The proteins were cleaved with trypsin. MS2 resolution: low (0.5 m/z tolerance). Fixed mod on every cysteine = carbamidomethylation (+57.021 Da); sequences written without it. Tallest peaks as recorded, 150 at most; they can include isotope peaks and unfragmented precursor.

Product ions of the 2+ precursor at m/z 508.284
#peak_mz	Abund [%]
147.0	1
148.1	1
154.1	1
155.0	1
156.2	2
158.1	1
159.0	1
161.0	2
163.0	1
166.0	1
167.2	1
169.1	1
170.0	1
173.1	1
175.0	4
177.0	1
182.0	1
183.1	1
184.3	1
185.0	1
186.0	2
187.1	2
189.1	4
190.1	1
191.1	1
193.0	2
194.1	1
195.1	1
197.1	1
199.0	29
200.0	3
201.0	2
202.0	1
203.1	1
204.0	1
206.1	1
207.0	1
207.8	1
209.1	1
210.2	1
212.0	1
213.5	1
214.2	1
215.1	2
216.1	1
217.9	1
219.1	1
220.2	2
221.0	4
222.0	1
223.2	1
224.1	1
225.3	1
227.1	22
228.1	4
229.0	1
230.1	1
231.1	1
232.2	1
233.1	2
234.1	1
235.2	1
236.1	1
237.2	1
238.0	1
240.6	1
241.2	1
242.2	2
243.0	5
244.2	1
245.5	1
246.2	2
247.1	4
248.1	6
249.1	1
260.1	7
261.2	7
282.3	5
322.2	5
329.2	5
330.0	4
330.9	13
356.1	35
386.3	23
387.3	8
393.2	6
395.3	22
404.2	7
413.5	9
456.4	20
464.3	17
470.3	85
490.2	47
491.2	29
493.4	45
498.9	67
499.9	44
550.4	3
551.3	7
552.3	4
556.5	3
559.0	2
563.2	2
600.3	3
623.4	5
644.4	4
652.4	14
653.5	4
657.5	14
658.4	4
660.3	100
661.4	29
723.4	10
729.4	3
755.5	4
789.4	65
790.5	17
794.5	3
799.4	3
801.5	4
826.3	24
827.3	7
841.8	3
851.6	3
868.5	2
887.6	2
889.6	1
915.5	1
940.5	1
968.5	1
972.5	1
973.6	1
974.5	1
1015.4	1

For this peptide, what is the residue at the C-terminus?
Arginine [R].

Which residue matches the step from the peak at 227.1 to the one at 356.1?
Gap 129.0: glutamate (E), residue mass 129.0.

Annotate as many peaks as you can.
y1: 175.0
y2: 322.2
y3: 393.2
y4: 464.3
y5: 563.2
y6: 660.3
y6++: 330.9
y7: 789.4
y7++: 395.3
b2: 227.1
b3: 356.1
b6: 623.4
y7-H2O++: 386.3
a2: 199.0
prec-H2O++: 498.9
y6 M+1: 661.4
y7 M+1: 790.5

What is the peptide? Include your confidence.
IIEPVAAM(ox)R
Estimated confidence: near certain

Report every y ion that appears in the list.
y1, y2, y3, y4, y5, y6 and y7.